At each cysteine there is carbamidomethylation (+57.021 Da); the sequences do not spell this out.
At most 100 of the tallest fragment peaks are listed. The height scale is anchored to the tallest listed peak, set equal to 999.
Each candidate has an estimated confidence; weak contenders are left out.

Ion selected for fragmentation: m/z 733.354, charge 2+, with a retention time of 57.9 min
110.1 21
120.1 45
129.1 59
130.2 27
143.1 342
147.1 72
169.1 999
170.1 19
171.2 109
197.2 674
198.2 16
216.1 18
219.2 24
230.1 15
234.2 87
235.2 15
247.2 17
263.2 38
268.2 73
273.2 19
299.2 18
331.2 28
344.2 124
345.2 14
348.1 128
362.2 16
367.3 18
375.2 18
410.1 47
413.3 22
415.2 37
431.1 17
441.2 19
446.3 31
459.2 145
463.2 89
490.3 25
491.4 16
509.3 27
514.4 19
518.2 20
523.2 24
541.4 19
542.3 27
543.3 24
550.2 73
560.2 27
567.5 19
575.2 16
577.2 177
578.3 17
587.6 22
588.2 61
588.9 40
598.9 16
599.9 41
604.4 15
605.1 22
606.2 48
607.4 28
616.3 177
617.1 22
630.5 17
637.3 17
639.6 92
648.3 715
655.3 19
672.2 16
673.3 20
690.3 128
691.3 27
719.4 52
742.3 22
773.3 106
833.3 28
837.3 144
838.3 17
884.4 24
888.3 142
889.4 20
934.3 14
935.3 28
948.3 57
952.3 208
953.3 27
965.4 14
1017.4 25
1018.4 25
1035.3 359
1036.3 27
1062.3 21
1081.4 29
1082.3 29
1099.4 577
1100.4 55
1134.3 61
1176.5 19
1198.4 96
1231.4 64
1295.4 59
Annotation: 147.1 (y1); 234.2 (y2); 348.1 (y3); 463.2 (y4); 577.2 (y5); 690.3 (y6); 837.3 (y7); 952.3 (y8); 1099.4 (y9); 550.2 (y9++); 1198.4 (y10); 599.9 (y10++); 648.3 (y11++); 171.2 (b2); 268.2 (b3); 129.1 (y1-H2O); 331.2 (y3-NH3); 560.2 (y5-NH3); 673.3 (y6-NH3); 935.3 (y8-NH3); 1081.4 (y9-H2O); 1082.3 (y9-NH3); 143.1 (a2); 120.1 (immonium F); 578.3 (y5 M+1); 691.3 (y6 M+1); 838.3 (y7 M+1); 953.3 (y8 M+1)
Leading candidate: AVPVFDM(+15.99)LNDNSK (confidence 0.99)
PTMs: oxidation on M7; Formula: C63H100N16O22S; Intensity explained: 43%; Bond coverage: 11 of 12; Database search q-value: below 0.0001; Protein: Uncharacterized protein (SPN3US_0038, G5DED1); Residues: 97-109; Organism: Salmonella phage; Neutral mass: 1464.693 Da; Order taken from the database: A1-V2

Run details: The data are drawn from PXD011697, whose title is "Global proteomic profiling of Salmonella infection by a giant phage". The biological material was derived from Salmonella phage SPN3US. Recorded for this sample: material: cells; medium: M9CA medium with glucose. Proteins were digested with trypsin. Instrument = Orbitrap Fusion Lumos. The fragment scans are low resolution (about ±0.5 m/z).